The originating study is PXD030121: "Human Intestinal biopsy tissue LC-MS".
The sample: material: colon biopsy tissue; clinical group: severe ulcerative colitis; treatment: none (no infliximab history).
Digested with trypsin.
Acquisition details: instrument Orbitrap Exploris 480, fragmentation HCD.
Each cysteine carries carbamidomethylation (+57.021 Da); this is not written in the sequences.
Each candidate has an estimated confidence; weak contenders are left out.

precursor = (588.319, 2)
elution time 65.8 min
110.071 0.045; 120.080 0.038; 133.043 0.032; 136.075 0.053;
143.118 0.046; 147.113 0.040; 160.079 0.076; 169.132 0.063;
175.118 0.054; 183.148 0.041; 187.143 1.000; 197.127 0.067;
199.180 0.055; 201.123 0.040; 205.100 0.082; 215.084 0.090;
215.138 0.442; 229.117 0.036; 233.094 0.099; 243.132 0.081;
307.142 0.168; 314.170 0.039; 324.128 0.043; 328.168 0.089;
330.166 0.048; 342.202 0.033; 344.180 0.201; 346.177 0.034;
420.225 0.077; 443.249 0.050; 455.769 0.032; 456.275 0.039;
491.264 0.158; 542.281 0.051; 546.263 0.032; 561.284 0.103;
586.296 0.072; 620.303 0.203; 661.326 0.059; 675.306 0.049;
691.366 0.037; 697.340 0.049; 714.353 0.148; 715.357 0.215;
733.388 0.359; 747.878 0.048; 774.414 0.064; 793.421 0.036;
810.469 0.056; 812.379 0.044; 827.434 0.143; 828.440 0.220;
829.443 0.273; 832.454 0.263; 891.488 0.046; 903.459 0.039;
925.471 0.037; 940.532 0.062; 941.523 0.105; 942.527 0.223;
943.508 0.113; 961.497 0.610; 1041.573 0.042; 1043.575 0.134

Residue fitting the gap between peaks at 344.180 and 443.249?
Spacing 99.069 -> valine (V), residue mass 99.068.

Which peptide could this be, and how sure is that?
* TLEVLEALCK: secure, 99%

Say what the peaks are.
133.043: C(cam) immonium, 147.113: y1, 187.143: a2, 197.127: b2-H2O, 201.123: int(EV-CO), 215.138: b2, 229.117: int(EV), 243.132: int(LE), 307.142: y2, 314.170: int(LEA), 342.202: int(LEV), 344.180: b3, 420.225: y3, 443.249: b4, 491.264: y4, 620.303: y5, 733.388: y6, 832.454: y7, 961.497: y8
Likely co-fragmented peptide: MTILQTYFR, charge 2, m/z 586.81; its peaks: 175.118: y1, 233.094: b2, 346.177: b3, 586.296: y4, 714.353: y5, 827.434: y6, 1041.573: y8